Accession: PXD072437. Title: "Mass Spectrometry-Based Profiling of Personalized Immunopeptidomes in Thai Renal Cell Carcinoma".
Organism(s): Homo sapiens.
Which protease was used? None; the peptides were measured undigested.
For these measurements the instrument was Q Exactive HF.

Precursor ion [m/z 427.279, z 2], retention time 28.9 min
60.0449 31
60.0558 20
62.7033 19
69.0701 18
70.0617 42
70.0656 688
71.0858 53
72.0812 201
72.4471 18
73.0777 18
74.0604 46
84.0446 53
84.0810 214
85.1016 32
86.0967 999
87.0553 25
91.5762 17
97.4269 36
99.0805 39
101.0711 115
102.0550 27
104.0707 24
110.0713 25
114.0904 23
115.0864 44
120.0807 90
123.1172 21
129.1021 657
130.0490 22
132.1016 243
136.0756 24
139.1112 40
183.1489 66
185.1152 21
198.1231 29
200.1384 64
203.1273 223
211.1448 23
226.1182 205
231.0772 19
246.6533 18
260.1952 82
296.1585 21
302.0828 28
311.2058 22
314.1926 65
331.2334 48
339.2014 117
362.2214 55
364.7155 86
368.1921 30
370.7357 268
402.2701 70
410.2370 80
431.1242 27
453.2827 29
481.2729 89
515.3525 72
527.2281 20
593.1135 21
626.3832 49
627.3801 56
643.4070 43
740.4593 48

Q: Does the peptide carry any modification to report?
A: No, nothing to report.

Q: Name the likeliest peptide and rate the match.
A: LPQIAAKI, 99%

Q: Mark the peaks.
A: 70.0656: P immonium | 84.0446: Q-NH3 immonium | 84.0810: K-NH3 immonium | 86.0967: L/I immonium | 101.0711: Q immonium | 114.0904: y1-H2O | 132.1016: y1 | 183.1489: a2 | 198.1231: PQ-CO internal | 200.1384: AK internal | 211.1448: b2 | 226.1182: PQ internal | 260.1952: y2 | 311.2058: a3 | 331.2334: y3 | 339.2014: b3 | 362.2214: y7-NH3++ | 370.7357: y7++ | 402.2701: y4 | 410.2370: PQIA internal | 481.2729: PQIAA internal | 515.3525: y5 | 626.3832: y6-NH3 | 643.4070: y6 | 740.4593: y7

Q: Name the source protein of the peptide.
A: Flotillin-2 (FLOT2, Q14254), residues 364 to 371.

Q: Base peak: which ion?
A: It is L/I immonium at m/z 86.0967: the immonium ion of leucine or isoleucine.